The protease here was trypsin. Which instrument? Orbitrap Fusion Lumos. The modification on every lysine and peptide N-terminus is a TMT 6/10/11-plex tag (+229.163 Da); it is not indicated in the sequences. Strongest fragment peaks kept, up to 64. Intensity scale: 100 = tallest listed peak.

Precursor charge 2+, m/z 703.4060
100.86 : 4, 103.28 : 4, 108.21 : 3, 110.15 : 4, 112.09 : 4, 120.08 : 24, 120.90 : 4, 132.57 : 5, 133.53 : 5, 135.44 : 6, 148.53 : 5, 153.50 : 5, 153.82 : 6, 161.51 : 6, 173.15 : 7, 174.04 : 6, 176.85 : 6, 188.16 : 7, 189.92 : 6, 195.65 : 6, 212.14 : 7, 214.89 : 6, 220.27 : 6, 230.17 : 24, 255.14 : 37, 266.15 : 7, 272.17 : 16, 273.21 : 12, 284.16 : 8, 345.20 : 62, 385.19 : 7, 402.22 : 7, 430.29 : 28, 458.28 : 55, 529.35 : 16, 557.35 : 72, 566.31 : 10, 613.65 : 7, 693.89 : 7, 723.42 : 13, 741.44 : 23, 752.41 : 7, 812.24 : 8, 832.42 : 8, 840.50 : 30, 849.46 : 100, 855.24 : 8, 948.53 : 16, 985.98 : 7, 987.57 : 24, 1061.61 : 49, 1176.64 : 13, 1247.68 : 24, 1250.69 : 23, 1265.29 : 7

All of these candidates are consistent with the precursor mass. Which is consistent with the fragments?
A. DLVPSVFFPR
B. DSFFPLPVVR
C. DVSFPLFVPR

A
In terms of matched b and y ions, the counts are 12 for A, 2 for B and 3 for C.

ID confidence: 99%
Matched peaks: 112.09 [R-NH3 immonium]; 120.08 [F immonium]; 230.17 [whole tag]; 255.14 [y2-NH3]; 266.15 [int(VPS-H2O)]; 272.17 [y2]; 284.16 [int(VPS)]; 345.20 [b1]; 402.22 [y3-NH3]; 430.29 [a2]; 458.28 [b2]; 529.35 [a3]; 557.35 [b3]; 566.31 [y4]; 723.42 [b5-H2O]; 741.44 [b5]; 752.41 [y6]; 840.50 [b6]; 849.46 [y7]; 948.53 [y8]; 987.57 [b7]; 1061.61 [y9]